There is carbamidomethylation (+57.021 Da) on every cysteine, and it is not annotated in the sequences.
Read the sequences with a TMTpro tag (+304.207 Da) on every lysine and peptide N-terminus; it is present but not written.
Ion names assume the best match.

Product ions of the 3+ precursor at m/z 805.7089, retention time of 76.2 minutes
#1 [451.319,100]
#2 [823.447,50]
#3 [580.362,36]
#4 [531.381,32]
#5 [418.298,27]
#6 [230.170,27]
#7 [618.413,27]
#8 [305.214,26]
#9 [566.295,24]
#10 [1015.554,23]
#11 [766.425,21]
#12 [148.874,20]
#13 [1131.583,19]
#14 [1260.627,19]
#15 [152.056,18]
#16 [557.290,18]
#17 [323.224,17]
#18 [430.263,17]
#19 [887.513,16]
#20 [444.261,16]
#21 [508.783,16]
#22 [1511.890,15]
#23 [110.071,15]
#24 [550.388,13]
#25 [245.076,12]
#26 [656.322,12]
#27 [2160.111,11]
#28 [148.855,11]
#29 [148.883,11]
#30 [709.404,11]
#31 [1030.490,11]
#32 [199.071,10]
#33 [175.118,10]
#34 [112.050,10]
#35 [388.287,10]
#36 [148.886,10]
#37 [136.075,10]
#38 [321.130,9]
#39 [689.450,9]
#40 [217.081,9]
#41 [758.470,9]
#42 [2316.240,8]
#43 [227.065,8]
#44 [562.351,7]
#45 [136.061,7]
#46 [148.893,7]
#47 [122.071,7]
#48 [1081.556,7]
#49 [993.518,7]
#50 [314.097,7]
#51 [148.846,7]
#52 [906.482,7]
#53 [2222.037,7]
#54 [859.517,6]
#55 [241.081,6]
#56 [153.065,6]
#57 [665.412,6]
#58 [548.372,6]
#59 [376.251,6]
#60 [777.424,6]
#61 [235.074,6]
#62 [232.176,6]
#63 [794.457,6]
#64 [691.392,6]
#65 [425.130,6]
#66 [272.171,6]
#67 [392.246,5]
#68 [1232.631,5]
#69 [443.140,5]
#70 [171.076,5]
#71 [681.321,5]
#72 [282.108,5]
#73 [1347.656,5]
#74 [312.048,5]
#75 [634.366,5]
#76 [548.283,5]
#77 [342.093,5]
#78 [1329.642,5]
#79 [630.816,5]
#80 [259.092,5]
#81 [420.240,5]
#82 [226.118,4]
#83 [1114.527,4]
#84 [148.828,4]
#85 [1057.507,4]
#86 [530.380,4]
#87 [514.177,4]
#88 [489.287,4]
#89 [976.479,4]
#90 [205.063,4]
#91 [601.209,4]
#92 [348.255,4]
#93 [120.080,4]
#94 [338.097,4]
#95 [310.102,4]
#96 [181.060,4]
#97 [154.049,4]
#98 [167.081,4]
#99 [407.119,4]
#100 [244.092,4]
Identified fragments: y1 +K = 451.319, y2 +E = 580.362, y3 +E = 709.404, y4 +G = 766.425, y5 +G = 823.447, y7 +SM[Oxidation] = 1057.507, b1 +L = 418.298, b2 +L = 531.381, b3 +S = 618.413, b4 +A = 689.450, b7 +S[Phospho]EE = 1114.527, y2-H2O = 562.351, y3-H2O = 691.392, y6-CH4SO = 906.482, y7-CH4SO = 993.518, b5-H3PO4 = 758.470, b6-H3PO4 = 887.513, b8-H3PO4 = 1131.583, b9-H3PO4 = 1260.627, b10-H3PO4 = 1347.656, int(GGE) = 244.092, cleaved tag = 305.214
Best match: LLSAS[Phospho]EEDESM[Oxidation]GGEEK (prob. 99%)
Theoretical neutral mass: 2414.1057 Da
Error: -0.3 ppm
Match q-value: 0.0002
Species: Mus musculus
Neutral mass: 2414.105 Da
Residues whose order the peaks leave open: S5-E7, D8-E9, S10-M11

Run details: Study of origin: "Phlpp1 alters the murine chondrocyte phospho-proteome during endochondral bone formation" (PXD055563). The sample was obtained from Mus musculus. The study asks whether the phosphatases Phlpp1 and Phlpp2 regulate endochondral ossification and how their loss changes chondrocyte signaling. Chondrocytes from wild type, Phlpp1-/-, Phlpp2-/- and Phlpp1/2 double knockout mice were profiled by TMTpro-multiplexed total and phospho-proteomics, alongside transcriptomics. Digested with trypsin. For these measurements the instrument was Orbitrap Fusion Lumos.